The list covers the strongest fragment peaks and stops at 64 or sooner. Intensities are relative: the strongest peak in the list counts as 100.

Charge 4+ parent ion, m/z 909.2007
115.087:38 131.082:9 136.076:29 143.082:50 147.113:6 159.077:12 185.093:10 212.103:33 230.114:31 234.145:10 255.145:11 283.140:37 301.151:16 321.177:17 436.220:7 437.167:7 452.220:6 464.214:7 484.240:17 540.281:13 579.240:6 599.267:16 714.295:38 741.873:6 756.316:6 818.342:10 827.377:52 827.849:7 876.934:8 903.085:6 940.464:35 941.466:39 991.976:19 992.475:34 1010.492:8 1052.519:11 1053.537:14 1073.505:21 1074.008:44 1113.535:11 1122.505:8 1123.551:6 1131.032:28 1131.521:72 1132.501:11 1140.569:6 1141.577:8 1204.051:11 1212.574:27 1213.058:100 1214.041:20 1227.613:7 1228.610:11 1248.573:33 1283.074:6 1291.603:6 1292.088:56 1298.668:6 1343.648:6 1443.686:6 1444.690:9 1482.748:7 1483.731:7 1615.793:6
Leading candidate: APSANVPQSSAISPTPEISSETPGYIYSSNFHAVK
Chance of being right: 60%
Close rivals: anything else, probability 40%
Explained peaks:
115.087 38 none
131.082 9 none
136.076 29 imm(Y)
143.082 50 none
147.113 6 y1
159.077 12 none
185.093 10 none
212.103 33 none
230.114 31 none
234.145 10 none
255.145 11 none
283.140 37 none
301.151 16 none
321.177 17 none
436.220 7 y8-H2O²⁺
437.167 7 none
452.220 6 none
464.214 7 none
484.240 17 none
540.281 13 b6
579.240 6 none
599.267 16 none
714.295 38 none
741.873 6 y13²⁺
756.316 6 none
818.342 10 none
827.377 52 none
827.849 7 none
876.934 8 none
903.085 6 none
940.464 35 none
941.466 39 none
991.976 19 y18-NH3²⁺
992.475 34 b11-H2O
1010.492 8 b11
1052.519 11 y9
1053.537 14 none
1073.505 21 none
1074.008 44 none
1113.535 11 y20²⁺
1122.505 8 none
1123.551 6 none
1131.032 28 none
1131.521 72 none
1132.501 11 none
1140.569 6 none
1141.577 8 none
1204.051 11 none
1212.574 27 y22²⁺
1213.058 100 none
1214.041 20 none
1227.613 7 none
1228.610 11 none
1248.573 33 none
1283.074 6 none
1291.603 6 none
1292.088 56 none
1298.668 6 none
1343.648 6 none
1443.686 6 none
1444.690 9 none
1482.748 7 y13
1483.731 7 none
1615.793 6 none
Apparently also in the isolation window: AASAYDYGSSHGLTDSSLLLDDYSSK/3 at m/z 908.42, with b2 (143.082), b3 (230.114), y2 (234.145), b4 (301.151), y3 (321.177), b5 (464.214), y4 (484.240), b6 (579.240), y5 (599.267), y6 (714.295), y7 (827.377), y8 (940.464), y11 (1227.613), y13 (1443.686)

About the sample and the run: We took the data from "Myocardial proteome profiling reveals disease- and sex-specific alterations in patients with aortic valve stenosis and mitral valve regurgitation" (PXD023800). Biological source: Homo sapiens. Recorded for this sample: run type: pooled QC; method: Q Exactive HF-X, label-free data-dependent acquisition, unfractionated. Proteins were subjected to digestion with trypsin. Ions fragmented via HCD.